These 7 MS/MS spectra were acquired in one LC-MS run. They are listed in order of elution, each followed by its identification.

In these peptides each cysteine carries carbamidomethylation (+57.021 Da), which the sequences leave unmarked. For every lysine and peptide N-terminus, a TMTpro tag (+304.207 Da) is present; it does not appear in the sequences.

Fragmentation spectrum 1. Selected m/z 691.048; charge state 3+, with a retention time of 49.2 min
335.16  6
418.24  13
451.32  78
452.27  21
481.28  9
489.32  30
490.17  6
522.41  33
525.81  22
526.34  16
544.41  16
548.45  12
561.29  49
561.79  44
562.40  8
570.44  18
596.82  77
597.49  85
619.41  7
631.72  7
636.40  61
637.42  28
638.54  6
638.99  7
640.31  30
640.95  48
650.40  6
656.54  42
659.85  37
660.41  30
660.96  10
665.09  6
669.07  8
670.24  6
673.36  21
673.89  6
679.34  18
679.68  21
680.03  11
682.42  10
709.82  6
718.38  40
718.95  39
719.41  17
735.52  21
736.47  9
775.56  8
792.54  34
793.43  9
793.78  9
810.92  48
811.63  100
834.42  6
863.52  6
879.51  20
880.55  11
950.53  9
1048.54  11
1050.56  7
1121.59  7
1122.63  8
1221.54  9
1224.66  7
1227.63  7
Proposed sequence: ATGASESAAAASGVNAK (99%)
Calculated mass: 2070.1202 Da | Observed mass: 2070.122 Da | Order not shown by the fragments: A1-A9
Peak labels:
335.16  6 none
418.24  13 none
451.32  78 y1
452.27  21 y1 iso1
481.28  9 b8-H2O(2+)
489.32  30 none
490.17  6 none
522.41  33 y2
525.81  22 b9(2+)
526.34  16 none
544.41  16 none
548.45  12 none
561.29  49 b10(2+)
561.79  44 none
562.40  8 none
570.44  18 none
596.82  77 b11(2+)
597.49  85 none
619.41  7 y3-NH3
631.72  7 none
636.40  61 y3
637.42  28 y3 iso1
638.54  6 none
638.99  7 none
640.31  30 b12(2+)
640.95  48 none
650.40  6 none
656.54  42 none
659.85  37 b13-H2O(2+)
660.41  30 none
660.96  10 none
665.09  6 none
669.07  8 b13(2+)
670.24  6 none
673.36  21 none
673.89  6 none
679.34  18 none
679.68  21 none
680.03  11 none
682.42  10 none
709.82  6 none
718.38  40 b14(2+)
718.95  39 none
719.41  17 none
735.52  21 y4
736.47  9 y4 iso1
775.56  8 b15(2+)
792.54  34 y5
793.43  9 y5 iso1
793.78  9 none
810.92  48 b16(2+)
811.63  100 none
834.42  6 none
863.52  6 none
879.51  20 y6
880.55  11 y6 iso1
950.53  9 y7
1048.54  11 none
1050.56  7 b9
1121.59  7 b10
1122.63  8 none
1221.54  9 none
1224.66  7 none
1227.63  7 none

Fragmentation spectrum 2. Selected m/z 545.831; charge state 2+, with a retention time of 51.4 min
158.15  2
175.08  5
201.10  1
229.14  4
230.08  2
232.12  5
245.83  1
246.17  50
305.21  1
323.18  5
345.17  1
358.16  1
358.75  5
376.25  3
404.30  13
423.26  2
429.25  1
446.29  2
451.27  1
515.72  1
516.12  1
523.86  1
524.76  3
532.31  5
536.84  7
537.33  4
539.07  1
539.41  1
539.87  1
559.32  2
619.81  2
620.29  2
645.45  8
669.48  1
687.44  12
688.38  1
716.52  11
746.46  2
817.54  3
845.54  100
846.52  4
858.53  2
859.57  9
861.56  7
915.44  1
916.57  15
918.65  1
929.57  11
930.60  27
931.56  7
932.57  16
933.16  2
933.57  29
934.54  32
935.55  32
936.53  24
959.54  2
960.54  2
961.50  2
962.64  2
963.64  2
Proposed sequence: VQLAEAR (99%)
Calculated mass: 1089.6467 Da | Observed mass: 1089.647 Da | Order not shown by the fragments: none
Peak labels:
158.15  2 none
175.08  5 y1
201.10  1 none
229.14  4 y2-NH3
230.08  2 none
232.12  5 none
245.83  1 none
246.17  50 y2
305.21  1 none
323.18  5 none
345.17  1 none
358.16  1 none
358.75  5 none
376.25  3 a1
404.30  13 b1
423.26  2 none
429.25  1 none
446.29  2 y4
451.27  1 none
515.72  1 none
516.12  1 none
523.86  1 none
524.76  3 none
532.31  5 b2
536.84  7 precursor-H2O(2+)
537.33  4 none
539.07  1 none
539.41  1 none
539.87  1 none
559.32  2 none
619.81  2 none
620.29  2 none
645.45  8 b3
669.48  1 none
687.44  12 y6
688.38  1 y6 iso1
716.52  11 b4
746.46  2 none
817.54  3 a5
845.54  100 b5
846.52  4 b5 iso1
858.53  2 none
859.57  9 none
861.56  7 none
915.44  1 none
916.57  15 b6
918.65  1 none
929.57  11 none
930.60  27 none
931.56  7 none
932.57  16 none
933.16  2 none
933.57  29 none
934.54  32 none
935.55  32 none
936.53  24 none
959.54  2 none
960.54  2 none
961.50  2 none
962.64  2 none
963.64  2 none

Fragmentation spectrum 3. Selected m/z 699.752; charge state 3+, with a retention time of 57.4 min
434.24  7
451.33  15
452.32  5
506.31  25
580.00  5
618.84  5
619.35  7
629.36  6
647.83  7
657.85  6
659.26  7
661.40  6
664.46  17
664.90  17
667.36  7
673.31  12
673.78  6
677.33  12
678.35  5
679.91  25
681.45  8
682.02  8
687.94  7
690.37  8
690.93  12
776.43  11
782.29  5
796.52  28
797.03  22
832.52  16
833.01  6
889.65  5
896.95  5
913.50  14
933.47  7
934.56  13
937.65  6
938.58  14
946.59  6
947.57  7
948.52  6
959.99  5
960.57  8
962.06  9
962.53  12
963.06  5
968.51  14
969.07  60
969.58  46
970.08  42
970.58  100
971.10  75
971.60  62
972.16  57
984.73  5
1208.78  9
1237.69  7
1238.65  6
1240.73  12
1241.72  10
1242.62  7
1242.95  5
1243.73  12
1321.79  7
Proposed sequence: ETAAVLGNVKPHPR (90%)
Calculated mass: 2096.2352 Da | Observed mass: 2096.234 Da | Order not shown by the fragments: T2-A4, N8-V9, P11-H12
Peak labels:
434.24  7 b1
451.33  15 none
452.32  5 none
506.31  25 y4
580.00  5 none
618.84  5 none
619.35  7 none
629.36  6 none
647.83  7 none
657.85  6 none
659.26  7 b4-H2O
661.40  6 y9(2+)
664.46  17 none
664.90  17 none
667.36  7 none
673.31  12 none
673.78  6 none
677.33  12 b4
678.35  5 b4 iso1
679.91  25 none
681.45  8 none
682.02  8 none
687.94  7 none
690.37  8 none
690.93  12 none
776.43  11 b5
782.29  5 none
796.52  28 b10(2+)
797.03  22 none
832.52  16 y13(2+)
833.01  6 none
889.65  5 b6
896.95  5 none
913.50  14 b12(2+)
933.47  7 none
934.56  13 none
937.65  6 none
938.58  14 y5
946.59  6 b7
947.57  7 none
948.52  6 none
959.99  5 none
960.57  8 none
962.06  9 none
962.53  12 b13(2+)
963.06  5 none
968.51  14 none
969.07  60 none
969.58  46 none
970.08  42 none
970.58  100 none
971.10  75 none
971.60  62 none
972.16  57 none
984.73  5 none
1208.78  9 y8
1237.69  7 none
1238.65  6 none
1240.73  12 none
1241.72  10 none
1242.62  7 none
1242.95  5 none
1243.73  12 none
1321.79  7 y9

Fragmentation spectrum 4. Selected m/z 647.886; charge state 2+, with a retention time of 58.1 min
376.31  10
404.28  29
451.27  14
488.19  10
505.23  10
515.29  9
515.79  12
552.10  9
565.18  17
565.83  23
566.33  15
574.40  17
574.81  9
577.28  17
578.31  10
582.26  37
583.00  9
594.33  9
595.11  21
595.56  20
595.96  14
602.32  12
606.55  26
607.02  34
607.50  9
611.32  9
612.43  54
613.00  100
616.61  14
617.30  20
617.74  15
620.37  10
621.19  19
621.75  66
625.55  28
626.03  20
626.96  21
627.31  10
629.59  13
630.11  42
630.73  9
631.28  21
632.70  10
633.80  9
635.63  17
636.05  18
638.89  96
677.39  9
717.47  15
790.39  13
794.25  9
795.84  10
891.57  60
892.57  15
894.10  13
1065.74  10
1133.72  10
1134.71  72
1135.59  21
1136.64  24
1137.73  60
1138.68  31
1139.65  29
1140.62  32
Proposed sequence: VTLVTTGSGR (90%)
Calculated mass: 1293.7577 Da | Observed mass: 1293.757 Da | Order not shown by the fragments: T5-R10
Peak labels:
376.31  10 a1 or y4
404.28  29 b1
451.27  14 none
488.19  10 none
505.23  10 b2
515.29  9 none
515.79  12 none
552.10  9 none
565.18  17 none
565.83  23 none
566.33  15 none
574.40  17 none
574.81  9 none
577.28  17 none
578.31  10 none
582.26  37 none
583.00  9 none
594.33  9 none
595.11  21 none
595.56  20 none
595.96  14 none
602.32  12 none
606.55  26 none
607.02  34 none
607.50  9 none
611.32  9 none
612.43  54 none
613.00  100 none
616.61  14 none
617.30  20 none
617.74  15 none
620.37  10 none
621.19  19 none
621.75  66 none
625.55  28 none
626.03  20 none
626.96  21 none
627.31  10 none
629.59  13 none
630.11  42 none
630.73  9 none
631.28  21 none
632.70  10 none
633.80  9 none
635.63  17 none
636.05  18 none
638.89  96 precursor-H2O(2+)
677.39  9 y7
717.47  15 b4
790.39  13 y8
794.25  9 none
795.84  10 none
891.57  60 y9
892.57  15 y9 iso1
894.10  13 none
1065.74  10 none
1133.72  10 none
1134.71  72 none
1135.59  21 none
1136.64  24 none
1137.73  60 none
1138.68  31 none
1139.65  29 none
1140.62  32 none

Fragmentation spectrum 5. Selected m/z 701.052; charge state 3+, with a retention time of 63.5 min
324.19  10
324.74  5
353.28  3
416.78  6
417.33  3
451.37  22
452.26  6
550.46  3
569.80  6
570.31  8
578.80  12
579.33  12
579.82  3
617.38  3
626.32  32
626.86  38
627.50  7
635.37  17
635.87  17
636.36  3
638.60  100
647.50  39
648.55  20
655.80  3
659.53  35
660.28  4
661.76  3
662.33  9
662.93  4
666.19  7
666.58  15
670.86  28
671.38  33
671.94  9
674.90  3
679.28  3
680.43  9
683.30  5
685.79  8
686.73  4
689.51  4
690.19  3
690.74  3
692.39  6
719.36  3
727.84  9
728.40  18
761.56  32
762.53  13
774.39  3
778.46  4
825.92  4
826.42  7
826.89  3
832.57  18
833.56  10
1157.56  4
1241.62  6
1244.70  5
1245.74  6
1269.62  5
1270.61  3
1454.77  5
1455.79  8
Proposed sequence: GDATEYNTIAGGPVK (90%)
Calculated mass: 2100.1348 Da | Observed mass: 2100.134 Da | Order not shown by the fragments: G1-E5, Y6-T8
Peak labels:
324.19  10 y3(2+)
324.74  5 none
353.28  3 none
416.78  6 y6(2+)
417.33  3 none
451.37  22 y1
452.26  6 y1 iso1
550.46  3 y2
569.80  6 b8-H2O(2+)
570.31  8 none
578.80  12 b8(2+)
579.33  12 none
579.82  3 none
617.38  3 none
626.32  32 b9-H2O(2+)
626.86  38 none
627.50  7 none
635.37  17 b9(2+)
635.87  17 none
636.36  3 none
638.60  100 none
647.50  39 y3
648.55  20 y3 iso1
655.80  3 none
659.53  35 none
660.28  4 none
661.76  3 none
662.33  9 none
662.93  4 none
666.19  7 none
666.58  15 none
670.86  28 b10(2+)
671.38  33 none
671.94  9 none
674.90  3 none
679.28  3 none
680.43  9 none
683.30  5 none
685.79  8 none
686.73  4 none
689.51  4 none
690.19  3 none
690.74  3 none
692.39  6 none
719.36  3 none
727.84  9 b12(2+)
728.40  18 none
761.56  32 y5
762.53  13 y5 iso1
774.39  3 none
778.46  4 b5
825.92  4 b14(2+)
826.42  7 none
826.89  3 none
832.57  18 y6
833.56  10 y6 iso1
1157.56  4 none
1241.62  6 none
1244.70  5 none
1245.74  6 none
1269.62  5 b9
1270.61  3 b9 iso1
1454.77  5 b12
1455.79  8 none

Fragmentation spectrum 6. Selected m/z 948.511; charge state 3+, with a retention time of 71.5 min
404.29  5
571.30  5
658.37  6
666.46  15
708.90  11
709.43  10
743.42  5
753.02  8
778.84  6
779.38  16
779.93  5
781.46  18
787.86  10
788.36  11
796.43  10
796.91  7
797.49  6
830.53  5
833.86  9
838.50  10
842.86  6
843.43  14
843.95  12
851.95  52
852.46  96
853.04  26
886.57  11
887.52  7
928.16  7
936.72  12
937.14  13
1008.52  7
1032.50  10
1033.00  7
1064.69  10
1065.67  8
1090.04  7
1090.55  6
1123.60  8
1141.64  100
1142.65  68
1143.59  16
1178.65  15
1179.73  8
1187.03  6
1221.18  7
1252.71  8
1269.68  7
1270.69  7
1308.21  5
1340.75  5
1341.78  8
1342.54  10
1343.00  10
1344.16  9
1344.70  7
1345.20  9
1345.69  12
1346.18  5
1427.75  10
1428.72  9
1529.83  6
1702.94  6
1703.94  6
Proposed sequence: VYVDAVINHTSAQPGTGYGGTK (99%)
Calculated mass: 2842.5111 Da | Observed mass: 2842.511 Da | Order not shown by the fragments: Y2-D4, V6-I7, P14-T16, Y18-K22
Peak labels:
404.29  5 b1
571.30  5 y9(2+)
658.37  6 b9(2+)
666.46  15 y4 or b3
708.90  11 b10(2+)
709.43  10 none
743.42  5 b11-H2O(2+)
753.02  8 none
778.84  6 none
779.38  16 none
779.93  5 none
781.46  18 b4
787.86  10 none
788.36  11 b12(2+)
796.43  10 none
796.91  7 none
797.49  6 none
830.53  5 none
833.86  9 y14(2+)
838.50  10 none
842.86  6 none
843.43  14 b13-NH3(2+) or b13-H2O(2+)
843.95  12 none
851.95  52 b13(2+)
852.46  96 b5
853.04  26 none
886.57  11 y6
887.52  7 y6 iso1
928.16  7 none
936.72  12 none
937.14  13 none
1008.52  7 b17(2+)
1032.50  10 y18(2+)
1033.00  7 none
1064.69  10 b7
1065.67  8 b7 iso1
1090.04  7 none
1090.55  6 none
1123.60  8 y9-H2O
1141.64  100 y9
1142.65  68 y9 iso1
1143.59  16 none
1178.65  15 b8
1179.73  8 b8 iso1
1187.03  6 none
1221.18  7 none
1252.71  8 y10-NH3
1269.68  7 y10
1270.69  7 none
1308.21  5 none
1340.75  5 y11
1341.78  8 none
1342.54  10 none
1343.00  10 none
1344.16  9 none
1344.70  7 none
1345.20  9 none
1345.69  12 none
1346.18  5 none
1427.75  10 y12
1428.72  9 y12 iso1
1529.83  6 none
1702.94  6 b13
1703.94  6 b13 iso1

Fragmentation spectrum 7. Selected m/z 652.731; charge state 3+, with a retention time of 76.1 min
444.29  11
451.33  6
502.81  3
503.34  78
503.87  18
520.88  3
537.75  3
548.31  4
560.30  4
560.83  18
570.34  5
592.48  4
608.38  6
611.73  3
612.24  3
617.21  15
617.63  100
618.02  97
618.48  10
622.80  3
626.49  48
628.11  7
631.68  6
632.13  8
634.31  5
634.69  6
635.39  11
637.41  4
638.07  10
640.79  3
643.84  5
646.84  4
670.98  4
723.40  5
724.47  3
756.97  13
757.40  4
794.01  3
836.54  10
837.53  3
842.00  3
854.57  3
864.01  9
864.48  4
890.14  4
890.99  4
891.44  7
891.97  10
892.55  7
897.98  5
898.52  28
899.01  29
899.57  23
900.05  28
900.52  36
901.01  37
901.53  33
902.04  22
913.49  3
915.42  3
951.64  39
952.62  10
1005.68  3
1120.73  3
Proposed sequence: GTFIIDKEGIVR (99%)
Calculated mass: 1955.1701 Da | Observed mass: 1955.171 Da | Order not shown by the fragments: G1-I4, K7-E8, G9-I10
Peak labels:
444.29  11 y4
451.33  6 none
502.81  3 none
503.34  78 y6(2+)
503.87  18 none
520.88  3 none
537.75  3 none
548.31  4 none
560.30  4 none
560.83  18 y7(2+)
570.34  5 none
592.48  4 none
608.38  6 none
611.73  3 none
612.24  3 none
617.21  15 none
617.63  100 y8(2+)
618.02  97 none
618.48  10 none
622.80  3 none
626.49  48 none
628.11  7 none
631.68  6 none
632.13  8 none
634.31  5 none
634.69  6 none
635.39  11 none
637.41  4 none
638.07  10 none
640.79  3 none
643.84  5 none
646.84  4 none
670.98  4 none
723.40  5 b4
724.47  3 b4 iso1
756.97  13 b8(2+)
757.40  4 none
794.01  3 none
836.54  10 b5
837.53  3 b5 iso1
842.00  3 b10(2+)
854.57  3 none
864.01  9 none
864.48  4 none
890.14  4 none
890.99  4 none
891.44  7 none
891.97  10 b11(2+)
892.55  7 none
897.98  5 none
898.52  28 none
899.01  29 none
899.57  23 none
900.05  28 none
900.52  36 none
901.01  37 none
901.53  33 none
902.04  22 none
913.49  3 none
915.42  3 none
951.64  39 b6
952.62  10 b6 iso1
1005.68  3 y6
1120.73  3 y7

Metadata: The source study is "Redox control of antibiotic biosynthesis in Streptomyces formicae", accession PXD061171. The material is from Streptomyces formicae. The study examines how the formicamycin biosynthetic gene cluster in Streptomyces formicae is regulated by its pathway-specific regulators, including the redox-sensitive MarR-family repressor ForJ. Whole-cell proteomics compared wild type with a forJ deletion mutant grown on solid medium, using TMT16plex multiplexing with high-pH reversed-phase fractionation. The sample: material: whole-cell biomass; medium: SFM agar; time: 5 days growth. Proteolysis was carried out with trypsin. Fragmentation was carried out by CID, with Orbitrap Eclipse as the instrument. Low-resolution MS/MS; allow 0.5 m/z on fragment masses.